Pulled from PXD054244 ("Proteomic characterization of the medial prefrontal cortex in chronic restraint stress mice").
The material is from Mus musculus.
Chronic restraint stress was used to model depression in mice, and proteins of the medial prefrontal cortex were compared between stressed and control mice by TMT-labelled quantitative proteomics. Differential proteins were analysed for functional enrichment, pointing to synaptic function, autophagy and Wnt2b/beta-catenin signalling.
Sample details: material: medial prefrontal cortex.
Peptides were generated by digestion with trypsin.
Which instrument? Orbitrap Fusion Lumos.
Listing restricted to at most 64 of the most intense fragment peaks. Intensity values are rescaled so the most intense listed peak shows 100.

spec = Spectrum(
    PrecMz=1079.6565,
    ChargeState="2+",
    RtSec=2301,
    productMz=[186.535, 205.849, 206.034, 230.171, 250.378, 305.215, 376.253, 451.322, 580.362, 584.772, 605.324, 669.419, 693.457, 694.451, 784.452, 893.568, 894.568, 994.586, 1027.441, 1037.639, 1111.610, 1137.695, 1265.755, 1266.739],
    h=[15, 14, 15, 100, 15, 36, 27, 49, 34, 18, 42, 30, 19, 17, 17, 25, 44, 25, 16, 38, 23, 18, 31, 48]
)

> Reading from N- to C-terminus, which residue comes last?
Lysine, written K.

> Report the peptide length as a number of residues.
It has 11 residues.

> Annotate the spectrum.
y1 +K(+304.21) (451.322), y2 +E (580.362), y3 +L (693.457), y5 +TV (893.568), b1 +(+304.21)-A (376.253), b3 +ND (605.324), b4 +K(+304.21) (1037.639), b6 +LD (1265.755), whole tag (305.215)

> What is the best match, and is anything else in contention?
(+304.21)-ANDK(+304.21)LDTVLEK(+304.21)
Confidence: confident, 99%